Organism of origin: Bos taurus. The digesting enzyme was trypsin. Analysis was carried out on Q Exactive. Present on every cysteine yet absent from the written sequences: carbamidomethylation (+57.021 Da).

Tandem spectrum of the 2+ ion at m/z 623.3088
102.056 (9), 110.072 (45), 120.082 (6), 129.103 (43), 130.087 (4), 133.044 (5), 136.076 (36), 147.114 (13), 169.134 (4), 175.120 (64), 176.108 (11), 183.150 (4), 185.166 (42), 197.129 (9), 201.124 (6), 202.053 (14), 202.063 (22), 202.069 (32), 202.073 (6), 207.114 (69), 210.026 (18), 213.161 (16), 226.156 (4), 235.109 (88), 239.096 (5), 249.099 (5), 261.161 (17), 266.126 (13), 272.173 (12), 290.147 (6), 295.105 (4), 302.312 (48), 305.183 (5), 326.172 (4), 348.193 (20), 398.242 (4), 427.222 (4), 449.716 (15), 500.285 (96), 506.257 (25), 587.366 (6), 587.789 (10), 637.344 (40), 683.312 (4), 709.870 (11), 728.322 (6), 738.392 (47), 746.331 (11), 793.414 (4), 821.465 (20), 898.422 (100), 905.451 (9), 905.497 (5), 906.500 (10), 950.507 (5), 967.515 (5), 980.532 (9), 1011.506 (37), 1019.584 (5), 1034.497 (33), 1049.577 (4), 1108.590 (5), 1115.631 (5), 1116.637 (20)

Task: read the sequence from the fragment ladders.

From precursor m/z 623.3088 and charge 2+, the neutral mass comes to 1244.603 Da.

y series read C-terminus first; origin at water plus a proton (19.018):
y1 175.120: +156.102 = R
y2 290.147: +115.027 = D
y4 500.285: +210.138 = possibly L/I + P (order not shown)
y5 637.344: +137.059 = H
y6 738.392: +101.048 = T
y7 898.422: +160.030 = C(+57.02)
y8 1011.506: +113.084 = L/I
From the end of the y ladder to the whole peptide (MH+): 234.10 = possibly A + Y, or F + S, or H + P (order not shown)

Take a proton (1.007) as the start and read the b series from the N-terminus:
b2 235.109: +234.102 = possibly A + Y, or F + S, or H + P (order not shown)
b3 348.193: +113.084 = L/I
b ion 746.331: +398.138 = residues not identified by this step

Partial sequence: {234.102}LCTH{210.138}DR. L stands for leucine or isoleucine, which have the same mass.

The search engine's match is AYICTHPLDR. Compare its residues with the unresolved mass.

- AY: calculated 234.100, observed 234.102
- PL: calculated 210.137, observed 210.138
The whole peptide comes to 1244.597 Da, against 1244.603 measured.

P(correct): 99%
Fragment matches: y7 (898.422) | y4 (500.285) | b2 (235.109) | a2 (207.114) | y1 (175.120) | y6 (738.392) | immonium H (110.072) | y5 (637.344) | y8 (1011.506) | immonium Y (136.076) | y8^2+ (506.257) | b3 (348.193) | y7^2+ (449.716) | b6 (746.331) | y9^2+ (587.789) | y2 (290.147) | b6-18 (728.322) | immonium C(cam) (133.044) | int. PLD (326.172)